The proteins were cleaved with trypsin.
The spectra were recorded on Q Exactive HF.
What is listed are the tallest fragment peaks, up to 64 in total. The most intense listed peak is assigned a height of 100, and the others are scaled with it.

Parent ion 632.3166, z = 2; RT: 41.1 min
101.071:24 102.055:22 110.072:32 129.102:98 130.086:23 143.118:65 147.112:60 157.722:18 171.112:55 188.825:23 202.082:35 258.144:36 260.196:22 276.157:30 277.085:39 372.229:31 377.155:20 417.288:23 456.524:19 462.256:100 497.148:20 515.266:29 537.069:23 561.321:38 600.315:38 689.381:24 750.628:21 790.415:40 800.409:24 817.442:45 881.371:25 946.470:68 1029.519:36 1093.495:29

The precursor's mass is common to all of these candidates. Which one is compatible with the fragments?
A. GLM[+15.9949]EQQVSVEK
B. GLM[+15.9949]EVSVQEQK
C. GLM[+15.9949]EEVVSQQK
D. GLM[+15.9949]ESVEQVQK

Candidate A, GLM[+15.9949]EQQVSVEK. Series b and y, matched ions: 8 for A, 4 for B, 4 for C and 4 for D.

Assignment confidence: high
Marked peaks: 101.071 is imm(Q); 102.055 is imm(E); 129.102 is y1-H2O; 130.086 is y1-NH3; 143.118 is a2; 147.112 is y1; 171.112 is b2; 258.144 is y2-H2O; 276.157 is y2; 277.085 is internal M[+15.9949]E; 462.256 is y4; 561.321 is y5; 600.315 is precursor-CH4SO^2; 689.381 is y6; 800.409 is y7-NH3; 817.442 is y7; 946.470 is y8; 1029.519 is y9-CH4SO